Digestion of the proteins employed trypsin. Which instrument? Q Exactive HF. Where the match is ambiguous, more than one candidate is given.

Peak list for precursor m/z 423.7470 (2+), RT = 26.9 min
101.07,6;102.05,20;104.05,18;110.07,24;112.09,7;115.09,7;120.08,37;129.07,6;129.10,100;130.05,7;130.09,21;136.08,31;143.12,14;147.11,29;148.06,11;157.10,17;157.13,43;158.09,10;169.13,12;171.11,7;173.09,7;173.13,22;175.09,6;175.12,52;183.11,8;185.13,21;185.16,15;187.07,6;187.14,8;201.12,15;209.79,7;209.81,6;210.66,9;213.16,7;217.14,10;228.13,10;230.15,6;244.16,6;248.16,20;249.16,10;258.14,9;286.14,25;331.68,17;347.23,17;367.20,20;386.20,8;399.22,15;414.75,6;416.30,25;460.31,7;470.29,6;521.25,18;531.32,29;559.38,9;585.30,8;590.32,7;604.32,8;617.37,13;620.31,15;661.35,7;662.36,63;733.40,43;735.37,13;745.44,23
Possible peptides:
* LAMDLKR 95%
Modifications: none | Elemental formula: C36H67N11O10S | Calculated mass: 845.4793 Da | Bond coverage: 5 of 6 | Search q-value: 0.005
Annotation:
m/z 662.36: y5
m/z 175.12: y1
m/z 157.13: a2
m/z 733.40: y6
m/z 531.32: y4
m/z 416.30: y3
m/z 185.13: b2
m/z 367.20: y6^2
m/z 104.05: Imm-M
m/z 331.68: y5^2
m/z 158.09: y1-17
m/z 112.09: Imm-R-17